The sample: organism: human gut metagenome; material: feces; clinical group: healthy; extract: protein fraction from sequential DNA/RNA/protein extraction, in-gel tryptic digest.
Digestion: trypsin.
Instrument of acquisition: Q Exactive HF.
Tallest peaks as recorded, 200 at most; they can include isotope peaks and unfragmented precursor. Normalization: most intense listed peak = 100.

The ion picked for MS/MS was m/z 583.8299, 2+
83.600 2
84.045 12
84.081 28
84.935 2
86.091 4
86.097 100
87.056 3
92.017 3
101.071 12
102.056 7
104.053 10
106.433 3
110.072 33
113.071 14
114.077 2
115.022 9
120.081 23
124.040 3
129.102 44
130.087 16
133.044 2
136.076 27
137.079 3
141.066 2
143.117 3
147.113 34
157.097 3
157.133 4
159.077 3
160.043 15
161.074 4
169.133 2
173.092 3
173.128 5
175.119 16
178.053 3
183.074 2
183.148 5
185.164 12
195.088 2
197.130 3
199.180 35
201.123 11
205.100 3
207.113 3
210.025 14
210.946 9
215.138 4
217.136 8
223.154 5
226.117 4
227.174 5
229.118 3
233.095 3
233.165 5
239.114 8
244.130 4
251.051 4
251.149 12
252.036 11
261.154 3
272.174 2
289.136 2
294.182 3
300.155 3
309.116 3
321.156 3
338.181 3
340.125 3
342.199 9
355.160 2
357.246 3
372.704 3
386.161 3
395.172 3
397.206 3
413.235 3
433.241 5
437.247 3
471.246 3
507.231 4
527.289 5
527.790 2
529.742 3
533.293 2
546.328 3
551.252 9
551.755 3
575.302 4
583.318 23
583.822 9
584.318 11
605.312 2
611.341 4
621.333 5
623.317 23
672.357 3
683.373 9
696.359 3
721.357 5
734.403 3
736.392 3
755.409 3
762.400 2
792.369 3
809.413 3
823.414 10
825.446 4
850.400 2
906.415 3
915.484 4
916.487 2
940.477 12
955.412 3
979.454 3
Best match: LLDAAHITANK
Posterior probability: 0.99
Modified residues: none
Explained intensity: 42%
Observed mass: 1165.645 Da
Order taken from the database: T8-A9
Annotation: y1+ at 147.113 | y2+ at 261.154 | y4+ at 433.241 | y5+ at 546.328 | y6+ at 683.373 | y8+ at 825.446 | y9+ at 940.477 | y10++ at 527.289 | b2+ at 227.174 | b3+ at 342.199 | b4+ at 413.235 | b6+ at 621.333 | b7+ at 734.403 | y1-H2O+ at 129.102 | y1-NH3+ at 130.087 | y2-NH3+ at 244.130 | y7-H2O+ at 736.392 | a2+ at 199.180 | int. LDA at 300.155 | imm(K-NH3) at 84.081 | imm(L/I) at 86.097 | imm(N) at 87.056 | imm(H) at 110.072 | y10++ isotope at 527.790